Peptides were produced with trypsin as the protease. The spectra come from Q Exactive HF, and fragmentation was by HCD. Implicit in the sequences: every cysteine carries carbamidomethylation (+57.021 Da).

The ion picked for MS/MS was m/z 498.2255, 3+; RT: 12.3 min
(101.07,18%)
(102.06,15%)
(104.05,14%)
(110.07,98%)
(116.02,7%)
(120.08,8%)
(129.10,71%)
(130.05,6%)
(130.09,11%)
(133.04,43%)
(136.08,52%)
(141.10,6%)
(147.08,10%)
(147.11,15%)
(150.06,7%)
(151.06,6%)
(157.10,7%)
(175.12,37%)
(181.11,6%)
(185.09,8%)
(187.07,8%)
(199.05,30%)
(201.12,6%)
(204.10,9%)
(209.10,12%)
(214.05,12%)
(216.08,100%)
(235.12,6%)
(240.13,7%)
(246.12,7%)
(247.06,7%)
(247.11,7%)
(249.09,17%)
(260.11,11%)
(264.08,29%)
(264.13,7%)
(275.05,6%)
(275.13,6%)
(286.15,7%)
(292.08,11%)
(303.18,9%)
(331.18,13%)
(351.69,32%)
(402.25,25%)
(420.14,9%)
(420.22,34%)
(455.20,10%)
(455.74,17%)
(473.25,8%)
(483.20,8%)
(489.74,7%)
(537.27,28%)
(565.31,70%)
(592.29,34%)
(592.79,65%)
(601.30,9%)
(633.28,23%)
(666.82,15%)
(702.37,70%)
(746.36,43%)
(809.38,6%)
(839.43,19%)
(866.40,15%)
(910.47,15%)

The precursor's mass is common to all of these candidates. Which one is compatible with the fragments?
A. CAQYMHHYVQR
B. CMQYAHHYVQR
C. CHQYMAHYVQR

Answer: B

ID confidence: 99%
Peak identities: 175.12 -> y1 | 303.18 -> y2 | 402.25 -> y3 | 565.31 -> y4 | 702.37 -> y5 | 351.69 -> y5^2+ | 839.43 -> y6 | 420.22 -> y6^2+ | 910.47 -> y7 | 455.74 -> y7^2+ | 537.27 -> y8^2+ | 601.30 -> y9^2+ | 666.82 -> y10^2+ | 292.08 -> b2 | 420.14 -> b3 | 286.15 -> y2-17 | 592.79 -> y9-17^2+ | 133.04 -> a1 | 264.08 -> a2 | 181.11 -> AH-28 internal | 209.10 -> AH internal | 260.11 -> MQ internal | 275.13 -> HH internal | 101.07 -> immonium Q | 104.05 -> immonium M | 110.07 -> immonium H | 136.08 -> immonium Y